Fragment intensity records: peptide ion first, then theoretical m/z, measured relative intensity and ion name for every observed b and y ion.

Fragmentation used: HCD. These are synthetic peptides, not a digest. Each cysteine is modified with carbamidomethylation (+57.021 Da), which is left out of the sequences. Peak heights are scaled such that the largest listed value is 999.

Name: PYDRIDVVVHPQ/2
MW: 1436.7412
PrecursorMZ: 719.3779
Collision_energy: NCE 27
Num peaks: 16
147.076 50 y1
244.129 999 y2
381.188 160 y3
479.753 40 b8^2+
480.257 40 y4
529.287 40 b9^2+
531.806 70 y9^2+
579.325 20 y5
597.817 380 b10^2+
646.343 40 b11^2+
678.393 40 y6
760.362 80 b6
859.431 40 b7
958.499 100 b8
1057.568 400 b9
1194.627 609 b10

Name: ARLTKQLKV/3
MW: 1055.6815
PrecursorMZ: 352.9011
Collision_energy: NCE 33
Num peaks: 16
118.086 379 y1
221.642 23 b4^2+
228.146 884 b2
246.181 597 y2
285.690 57 b5^2+
349.719 402 b6^2+
359.265 126 y3
406.261 172 b7^2+
415.279 207 y7^2+
442.277 643 b4
470.309 379 b8^2+
487.324 69 y4
570.372 999 b5
615.419 34 y5
698.431 333 b6
811.515 103 b7

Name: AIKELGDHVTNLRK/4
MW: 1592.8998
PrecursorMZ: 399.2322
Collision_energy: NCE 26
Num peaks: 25
147.113 60 y1
185.128 100 b2
289.843 140 y7^3+
303.214 40 y2
316.198 40 y5^2+
328.186 20 y8^3+
347.193 40 y9^3+
365.732 100 y6^2+
384.888 60 y10^3+
416.298 40 y3
427.902 80 y11^3+
432.732 40 b8^2+
434.262 180 y7^2+
442.266 60 b4
470.600 999 y12^3+
483.272 60 b13^3+
491.775 40 y8^2+
508.295 140 y13^3+
520.286 240 y9^2+
530.341 60 y4
576.828 160 y10^2+
631.389 240 y5
641.349 300 y11^2+
705.397 40 y12^2+
730.457 60 y6

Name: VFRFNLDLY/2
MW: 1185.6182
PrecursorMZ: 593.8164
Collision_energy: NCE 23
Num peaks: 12
182.081 621 y1
247.144 22 b2
295.165 311 y2
403.245 44 b3
410.192 44 y3
446.737 400 b7^2+
503.279 422 b8^2+
664.357 67 b5
777.441 178 b6
892.468 999 b7
940.489 44 y7
1005.552 821 b8

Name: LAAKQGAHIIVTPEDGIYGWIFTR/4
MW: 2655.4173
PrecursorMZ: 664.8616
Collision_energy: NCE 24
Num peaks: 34
175.119 30 y1
276.167 60 y2
361.703 50 y5^2+
423.235 220 y3
445.764 10 b9^2+
471.745 250 y7^2+
477.277 30 b14^3+
502.306 10 b10^2+
515.619 40 b15^3+
528.287 10 y8^2+
534.626 100 b16^3+
536.319 230 y4
551.840 30 b11^2+
572.321 50 b17^3+
602.364 160 b12^2+
626.676 30 b18^3+
645.683 40 b19^3+
707.709 10 b20^3+
715.412 90 b14^2+
722.398 190 y5
745.404 20 b21^3+
758.395 10 y20^3+
772.925 70 b15^2+
779.420 559 y6
801.436 999 b16^2+
857.978 500 b17^2+
890.521 10 b9
939.510 40 b18^2+
940.501 30 y16^2+
942.483 450 y7
968.020 120 b19^2+
1061.060 30 b20^2+
1102.673 20 b11
1203.721 30 b12

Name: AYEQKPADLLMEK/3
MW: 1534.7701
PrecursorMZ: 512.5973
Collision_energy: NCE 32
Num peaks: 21
147.113 250 y1
235.108 350 b2
260.644 20 y4^2+
276.155 200 y2
364.150 30 b3
407.196 320 y3
458.744 120 y8^2+
520.280 220 y4
522.792 200 y9^2+
586.821 40 y10^2+
633.364 180 y5
651.342 160 y11^2+
732.874 130 y12^2+
748.391 110 y6
788.394 20 b7
819.428 80 y7
903.421 30 b8
916.481 999 y8
1016.505 10 b9
1044.576 110 y9
1172.634 10 y10

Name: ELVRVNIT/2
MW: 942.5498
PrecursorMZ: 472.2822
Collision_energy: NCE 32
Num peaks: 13
120.066 678 y1
233.150 95 y2
243.134 107 b2
347.193 12 y3
356.211 12 b6^2+
446.261 36 y4
498.303 83 b4
597.372 59 b5
602.362 178 y5
701.430 547 y6
711.415 999 b6
814.515 59 y7
824.499 190 b7

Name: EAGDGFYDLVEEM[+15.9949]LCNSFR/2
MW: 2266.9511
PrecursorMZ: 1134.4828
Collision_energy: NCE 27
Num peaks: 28
175.119 80 y1
322.187 80 y2
373.135 40 b4
409.219 120 y3
430.157 30 b5
523.262 140 y4
577.225 110 b6
683.293 260 y5
740.289 80 b7
796.377 190 y6
846.374 30 y13^2+
855.316 100 b8
943.412 240 y7
948.419 10 y15^2+
968.400 120 b9
1034.443 60 y17^2+
1067.468 110 b10
1072.455 330 y8
1196.511 40 b11
1201.498 999 y9
1300.566 549 y10
1325.553 40 b12
1413.650 230 y11
1472.589 10 b13
1528.677 360 y12
1585.673 10 b14
1691.740 300 y13
1895.830 40 y15

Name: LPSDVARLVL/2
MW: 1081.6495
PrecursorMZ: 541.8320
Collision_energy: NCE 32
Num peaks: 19
132.102 50 y1
211.144 120 b2
231.170 20 y2
298.176 30 b3
370.208 150 b7^2+
413.203 30 b4
426.751 60 b8^2+
476.285 80 b9^2+
485.290 869 y9^2+
500.355 40 y4
512.271 10 b5
571.393 220 y5
670.461 230 y6
739.410 90 b7
785.488 330 y7
852.494 30 b8
872.520 999 y8
951.562 30 b9
969.573 310 y9

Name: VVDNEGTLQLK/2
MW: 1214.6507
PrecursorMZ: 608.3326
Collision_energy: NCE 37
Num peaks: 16
147.113 360 y1
199.144 779 b2
260.197 519 y2
314.171 210 b3
388.255 519 y3
428.214 40 b4
501.340 519 y4
557.257 50 b5
602.387 220 y5
659.409 949 y6
788.451 320 y7
828.410 20 b8
902.494 410 y8
956.468 50 b9
1017.521 999 y9
1116.589 150 y10

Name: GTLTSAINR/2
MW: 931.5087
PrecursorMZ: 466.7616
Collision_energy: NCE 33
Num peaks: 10
159.076 90 b2
175.119 90 y1
272.160 20 b3
289.162 60 y2
373.208 50 b4
402.246 140 y3
473.283 270 y4
560.315 819 y5
661.363 999 y6
774.447 270 y7

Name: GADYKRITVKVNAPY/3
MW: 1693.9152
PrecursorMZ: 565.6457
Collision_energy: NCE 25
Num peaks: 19
129.066 40 b2
182.081 40 y1
244.093 50 b3
279.134 999 y2
346.180 10 b6^2+
350.171 60 y3
453.246 20 b8^2+
502.792 20 y9^2+
566.827 20 b10^2+
580.843 20 y10^2+
616.362 40 b11^2+
644.890 80 y11^2+
673.383 100 b12^2+
691.377 30 y6
708.902 869 b13^2+
726.422 90 y12^2+
783.936 140 y13^2+
790.446 20 y7
1004.552 20 b9

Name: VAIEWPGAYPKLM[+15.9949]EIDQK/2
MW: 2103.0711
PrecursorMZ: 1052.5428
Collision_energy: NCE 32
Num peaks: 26
147.113 80 y1
171.113 290 b2
275.171 440 y2
284.197 480 b3
390.198 210 y3
413.239 999 b4
503.282 110 y4
599.319 430 b5
632.325 90 y5
696.372 80 b6
753.393 659 b7
779.360 130 y6
801.405 60 b14^2+
824.430 110 b8
846.427 280 y14^2+
892.444 110 y7
910.948 60 y15^2+
967.490 30 y16^2+
987.493 80 b9
1020.539 130 y8
1117.592 480 y9
1280.656 130 y10
1325.725 20 b12
1351.693 30 y11
1408.714 100 y12
1505.767 689 y13